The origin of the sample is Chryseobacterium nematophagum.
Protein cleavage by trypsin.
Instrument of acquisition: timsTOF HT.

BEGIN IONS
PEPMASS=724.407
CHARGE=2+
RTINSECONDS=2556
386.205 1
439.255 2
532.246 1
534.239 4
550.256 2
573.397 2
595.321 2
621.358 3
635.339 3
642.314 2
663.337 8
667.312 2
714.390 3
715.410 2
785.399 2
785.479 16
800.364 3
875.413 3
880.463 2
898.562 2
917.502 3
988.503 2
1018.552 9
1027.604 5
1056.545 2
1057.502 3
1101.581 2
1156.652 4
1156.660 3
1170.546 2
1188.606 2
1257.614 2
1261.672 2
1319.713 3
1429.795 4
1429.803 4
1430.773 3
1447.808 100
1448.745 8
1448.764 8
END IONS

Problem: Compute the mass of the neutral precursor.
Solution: 1446.799 Da, i.e. (m/z − 1.00728) × 2.

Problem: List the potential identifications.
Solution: KYEELPDIISIK
Confidence: confident, 99%

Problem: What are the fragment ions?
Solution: 1447.808 -> precursor | 785.479 -> y7 | 663.337 -> b5 | 1027.604 -> y9 | 1156.652 -> y10 | 1319.713 -> y11 | 635.339 -> a5 | 875.413 -> b7 | 898.562 -> y8 | 550.256 -> b4 | 439.255 -> internal LPDI | 1188.606 -> b10 | 715.410 -> precursor-H2O^2+ | 988.503 -> b8 | 573.397 -> y5 | 1101.581 -> b9 | 532.246 -> b4-H2O